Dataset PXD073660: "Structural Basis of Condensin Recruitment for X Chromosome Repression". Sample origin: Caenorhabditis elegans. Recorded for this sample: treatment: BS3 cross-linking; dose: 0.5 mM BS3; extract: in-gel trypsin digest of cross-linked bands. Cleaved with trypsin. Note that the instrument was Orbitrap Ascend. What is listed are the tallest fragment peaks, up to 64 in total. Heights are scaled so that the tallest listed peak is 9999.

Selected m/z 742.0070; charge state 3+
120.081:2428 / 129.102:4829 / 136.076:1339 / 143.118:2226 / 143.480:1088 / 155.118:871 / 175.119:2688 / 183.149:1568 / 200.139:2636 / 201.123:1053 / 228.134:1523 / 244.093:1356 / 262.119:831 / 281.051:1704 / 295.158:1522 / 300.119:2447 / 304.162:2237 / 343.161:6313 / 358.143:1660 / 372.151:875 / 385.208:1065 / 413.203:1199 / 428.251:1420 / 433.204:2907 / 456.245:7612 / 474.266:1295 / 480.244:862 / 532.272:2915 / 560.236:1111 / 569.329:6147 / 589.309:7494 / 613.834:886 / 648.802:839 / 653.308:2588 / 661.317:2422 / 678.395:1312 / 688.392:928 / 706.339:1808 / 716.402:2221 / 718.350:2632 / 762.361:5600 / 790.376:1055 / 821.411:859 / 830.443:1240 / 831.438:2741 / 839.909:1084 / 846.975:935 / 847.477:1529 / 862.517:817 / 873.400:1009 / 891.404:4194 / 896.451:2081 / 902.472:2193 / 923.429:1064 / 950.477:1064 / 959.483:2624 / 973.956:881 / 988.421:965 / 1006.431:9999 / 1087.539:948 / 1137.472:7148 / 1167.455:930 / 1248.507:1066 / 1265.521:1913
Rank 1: (+57.02)-VADILFNEQMDETEVEER, fair
Precursor neutral mass: 2222.999 Da
Fragment assignments:
  120.081 immonium F
  129.102 a(1)
  175.119 y(1)
  200.139 a(2)
  228.134 b(2)
  244.093 internal NE
  262.119 internal FN
  304.162 y(2)
  343.161 b(3)
  372.151 internal NEQ
  428.251 a(4)
  433.204 y(3)
  456.245 b(4)
  532.272 y(4)
  560.236 y(9)-H2O^2
  569.329 b(5)
  661.317 y(5)
  716.402 b(6)
  762.361 y(6)
  830.443 b(7)
  873.400 y(7)-H2O
  891.404 y(7)
  959.483 b(8)
  988.421 y(8)-H2O
  1006.431 y(8)
  1087.539 b(9)
  1137.472 y(9)
  1248.507 y(10)-NH3
  1265.521 y(10)